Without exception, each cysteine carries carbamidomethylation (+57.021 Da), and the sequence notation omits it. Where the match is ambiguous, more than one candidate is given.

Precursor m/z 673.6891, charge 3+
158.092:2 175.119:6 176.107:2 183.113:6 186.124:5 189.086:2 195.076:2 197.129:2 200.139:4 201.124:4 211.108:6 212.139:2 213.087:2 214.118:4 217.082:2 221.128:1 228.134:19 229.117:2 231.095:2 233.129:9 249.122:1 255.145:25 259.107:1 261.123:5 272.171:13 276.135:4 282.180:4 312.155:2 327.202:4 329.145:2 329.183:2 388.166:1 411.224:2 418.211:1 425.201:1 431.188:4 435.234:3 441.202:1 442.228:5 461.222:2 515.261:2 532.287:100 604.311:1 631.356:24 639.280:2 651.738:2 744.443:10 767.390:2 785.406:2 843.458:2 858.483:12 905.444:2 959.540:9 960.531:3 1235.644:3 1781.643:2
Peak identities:
158.092  y1-NH3
175.119  y1
186.124  int. NV-CO
197.129  int. VP
200.139  a2
201.124  int. DL-CO
211.108  b2-NH3
213.087  int. TE-H2O
214.118  int. NV
228.134  b2
229.117  int. DL
231.095  int. TE
233.129  int. PY-CO
255.145  y2-NH3
261.123  int. PY
272.171  y2
276.135  int. FQ
327.202  b3
329.145  int. NVD
329.183  int. TNL
418.211  y3-NH3
425.201  b4-NH3
435.234  y3
442.228  b4
515.261  y4-NH3
532.287  y4
631.356  y5
744.443  y6
767.390  b7-H2O
785.406  b7
858.483  y7
Likeliest peptide: LNVDLTEFQTNLVPYPR
Estimated confidence: 99%
Could also be: n/a
Elemental formula: C92H143N23O28 | Monoisotopic mass: 2018.0473 Da | Precursor error: -0.9 ppm | Matched intensity: 82% | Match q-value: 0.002 | Precursor neutral mass: 2018.045 Da | Termini: one end was not made by the enzyme | Order not fixed by the main ion series: L1-N2, L5-E7, F8-T10

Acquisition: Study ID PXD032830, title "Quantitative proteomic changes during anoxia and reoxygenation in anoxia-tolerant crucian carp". Conditions of this sample: organism: Carassius carassius. Proteolysis: trypsin. Acquired on Q Exactive.